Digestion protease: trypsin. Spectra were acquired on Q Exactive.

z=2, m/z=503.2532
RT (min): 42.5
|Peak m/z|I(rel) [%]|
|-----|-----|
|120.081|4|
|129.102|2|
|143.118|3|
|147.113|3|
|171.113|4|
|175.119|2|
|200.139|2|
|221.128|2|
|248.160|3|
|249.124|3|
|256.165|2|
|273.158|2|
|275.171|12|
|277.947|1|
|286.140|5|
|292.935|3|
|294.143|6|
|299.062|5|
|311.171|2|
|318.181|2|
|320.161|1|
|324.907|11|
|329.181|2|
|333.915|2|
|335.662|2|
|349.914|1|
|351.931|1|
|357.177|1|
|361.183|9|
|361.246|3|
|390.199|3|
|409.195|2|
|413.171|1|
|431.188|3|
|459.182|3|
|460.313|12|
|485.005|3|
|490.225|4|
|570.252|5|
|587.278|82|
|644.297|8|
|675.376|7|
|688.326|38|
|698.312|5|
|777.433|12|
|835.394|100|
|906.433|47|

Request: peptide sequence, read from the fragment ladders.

At charge 2+, a precursor m/z of 503.2532 gives a neutral mass of 1004.492 Da.

For the y series, read from the C-terminus and start from water plus a proton (19.018):
y1 175.119: +156.101 = R
y ion 361.183: +186.064 = a gap, perhaps W, or A + D, or E + G
y ion 490.225: +129.042 = E
y ion 587.278: +97.053 = P
y ion 688.326: +101.048 = T
y ion 835.394: +147.068 = F
y ion 906.433: +71.039 = A
Intact peptide (MH+) less the final y ion: 99.07 = V

The b-ion series, read from the N-terminus, with a start of 1.007 (one proton):
b2 171.113: +170.106 = a gap, perhaps A + V, or G + L/I
b3 318.181: +147.068 = F

Sequence with mass gaps: VAFTPE[186.064]R.

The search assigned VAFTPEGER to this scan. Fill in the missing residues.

GE weighs 186.064, for the gap of 186.064.
Peptide mass: 1004.493 Da (calculated).

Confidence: very high
Identified fragments: 120.08: imm(F), 143.12: a2, 171.11: b2, 175.12: y1, 221.13: FT-CO internal, 249.12: FT internal, 294.14: y5++, 318.18: b3, 320.16: AFT internal, 335.66: y6-H2O++, 361.18: y3, 409.20: y7-H2O++, 490.23: y4, 570.25: y5-NH3, 587.28: y5, 688.33: y6, 835.39: y7, 906.43: y8